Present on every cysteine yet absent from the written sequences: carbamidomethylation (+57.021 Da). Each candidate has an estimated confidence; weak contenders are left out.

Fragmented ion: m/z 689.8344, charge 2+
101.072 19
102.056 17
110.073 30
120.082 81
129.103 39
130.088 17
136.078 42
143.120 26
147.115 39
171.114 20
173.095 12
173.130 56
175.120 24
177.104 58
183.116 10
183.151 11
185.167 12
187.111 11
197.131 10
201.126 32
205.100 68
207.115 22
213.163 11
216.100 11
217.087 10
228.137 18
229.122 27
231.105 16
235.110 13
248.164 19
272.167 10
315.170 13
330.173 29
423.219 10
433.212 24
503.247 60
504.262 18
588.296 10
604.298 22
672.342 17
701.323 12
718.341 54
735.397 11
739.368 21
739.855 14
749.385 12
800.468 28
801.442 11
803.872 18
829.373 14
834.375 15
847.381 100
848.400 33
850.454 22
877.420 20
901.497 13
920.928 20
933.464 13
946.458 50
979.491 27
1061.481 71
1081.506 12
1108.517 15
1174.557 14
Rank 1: GFLDVENTPCAR (0.99)
PTMs: only the fixed ones | Calculated monoisotopic mass: 1377.6347 Da | Precursor mass error: +14.2 ppm | Explained intensity: 41% | Protein: Cytochrome c oxidase assembly protein COX20, mitochondrial (COX20, Q5RI15)
Explained peaks:
102.056  Imm-E
120.082  Imm-F
175.120  y1
177.104  a2
205.100  b2
433.212  b4
503.247  y4
604.298  y5
701.323  y6-NH3
718.341  y6
829.373  y7-H2O
847.381  y7
946.458  y8
1061.481  y9
1174.557  y10

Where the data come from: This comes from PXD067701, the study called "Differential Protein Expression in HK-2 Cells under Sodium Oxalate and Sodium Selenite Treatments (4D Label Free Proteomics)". The biological material was derived from Homo sapiens. The sample: strain: HK-2; material: cells; treatment: sodium oxalate. Digestion enzyme: trypsin. How were the spectra acquired? On Q Exactive, using HCD.